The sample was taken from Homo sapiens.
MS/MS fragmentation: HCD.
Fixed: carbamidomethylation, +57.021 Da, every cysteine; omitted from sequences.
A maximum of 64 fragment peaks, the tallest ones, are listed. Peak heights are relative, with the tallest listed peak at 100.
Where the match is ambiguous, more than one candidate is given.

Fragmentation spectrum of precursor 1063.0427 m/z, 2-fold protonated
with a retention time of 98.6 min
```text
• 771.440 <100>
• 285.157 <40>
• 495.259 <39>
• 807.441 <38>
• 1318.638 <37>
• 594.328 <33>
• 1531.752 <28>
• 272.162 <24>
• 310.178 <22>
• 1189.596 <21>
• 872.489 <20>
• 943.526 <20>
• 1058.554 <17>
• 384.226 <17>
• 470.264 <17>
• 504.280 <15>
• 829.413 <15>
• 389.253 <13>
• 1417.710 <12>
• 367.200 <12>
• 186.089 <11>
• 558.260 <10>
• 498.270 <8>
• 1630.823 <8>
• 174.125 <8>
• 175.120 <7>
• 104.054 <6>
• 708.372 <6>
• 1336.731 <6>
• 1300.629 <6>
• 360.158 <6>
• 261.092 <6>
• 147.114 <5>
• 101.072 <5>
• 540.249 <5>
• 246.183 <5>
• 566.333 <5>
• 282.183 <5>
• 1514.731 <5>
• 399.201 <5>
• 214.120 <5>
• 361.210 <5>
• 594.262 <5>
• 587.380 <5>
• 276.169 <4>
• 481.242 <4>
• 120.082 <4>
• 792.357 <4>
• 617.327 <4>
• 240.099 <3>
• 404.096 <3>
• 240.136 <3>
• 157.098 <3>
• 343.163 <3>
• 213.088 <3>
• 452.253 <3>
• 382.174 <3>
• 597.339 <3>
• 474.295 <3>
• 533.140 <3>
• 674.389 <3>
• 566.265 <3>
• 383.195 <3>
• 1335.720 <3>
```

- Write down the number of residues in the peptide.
  Its length is 20 residues.

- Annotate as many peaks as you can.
  175.120 is y1; 276.169 is y2; 389.253 is y3; 504.280 is y4; 674.389 is y6; 771.440 is y7; 872.489 is y8; 943.526 is y9; 1058.554 is y10; 1189.596 is y11; 1318.638 is y12; 1417.710 is y13; 1531.752 is y14; 1630.823 is y15; 310.178 is b3; 367.200 is b4; 495.259 is b5; 594.328 is b6; 708.372 is b7; 807.441 is b8; 1300.629 is y12-H2O; 1514.731 is y14-NH3; 282.183 is a3; 566.333 is a6; 157.098 is VG internal; 186.089 is GQ internal; 214.120 is VN internal; 261.092 is EM internal; 285.157 is VGQ internal; 343.163 is NVE internal; 360.158 is VEM internal; 383.195 is PGID internal; 384.226 is VVGQ internal; 399.201 is GQVN internal; 101.072 is imm(Q); 104.054 is imm(M)

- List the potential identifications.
  [Gln->pyro-Glu]-QVVGQVNVEMDATPGIDLTR [almost certain, 99%]